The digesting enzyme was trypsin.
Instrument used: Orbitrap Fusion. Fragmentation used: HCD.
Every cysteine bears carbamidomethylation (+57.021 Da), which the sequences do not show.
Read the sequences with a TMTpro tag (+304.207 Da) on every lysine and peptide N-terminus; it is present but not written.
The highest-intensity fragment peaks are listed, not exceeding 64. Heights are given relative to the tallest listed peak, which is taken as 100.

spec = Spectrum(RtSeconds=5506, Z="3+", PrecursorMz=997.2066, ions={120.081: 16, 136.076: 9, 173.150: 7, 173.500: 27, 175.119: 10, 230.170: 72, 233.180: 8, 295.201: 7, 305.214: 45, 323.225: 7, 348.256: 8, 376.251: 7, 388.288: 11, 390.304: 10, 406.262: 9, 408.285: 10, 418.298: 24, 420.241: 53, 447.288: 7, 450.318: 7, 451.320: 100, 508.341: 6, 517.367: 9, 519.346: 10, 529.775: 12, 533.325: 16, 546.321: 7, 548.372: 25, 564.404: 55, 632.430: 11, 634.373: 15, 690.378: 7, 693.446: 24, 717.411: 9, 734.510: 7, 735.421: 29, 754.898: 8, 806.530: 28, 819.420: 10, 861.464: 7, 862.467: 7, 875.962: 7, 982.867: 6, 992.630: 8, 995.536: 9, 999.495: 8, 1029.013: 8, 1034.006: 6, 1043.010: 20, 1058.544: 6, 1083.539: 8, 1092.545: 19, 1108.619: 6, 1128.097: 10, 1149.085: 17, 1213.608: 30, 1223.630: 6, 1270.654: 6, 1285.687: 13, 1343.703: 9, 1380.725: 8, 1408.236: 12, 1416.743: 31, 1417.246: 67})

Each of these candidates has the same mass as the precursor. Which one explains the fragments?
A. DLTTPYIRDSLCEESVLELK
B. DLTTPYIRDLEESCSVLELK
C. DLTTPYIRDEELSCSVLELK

Candidate C. Matched b and y ion counts: 19 for A, 20 for B and 22 for C.

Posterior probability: 99%
Identified fragments:
- immonium Y, 136.076
- cleaved tag, 305.214
- b1+, 420.241
- y1+, 451.320
- b2+, 533.325
- y2+, 564.404
- b3+, 634.373
- b9++, 690.378
- y3+, 693.446
- b4-H2O+, 717.411
- b4+, 735.421
- b10++, 754.898
- y4+, 806.530
- b11++, 819.420
- b12++, 875.962
- y6+, 992.630
- b6+, 995.536
- b14++, 999.495
- b15-H2O++, 1034.006
- b15++, 1043.010
- b16-H2O++, 1083.539
- b16++, 1092.545
- b7+, 1108.619
- y16++, 1128.097
- b17++, 1149.085
- b18++, 1213.608
- y19++, 1285.687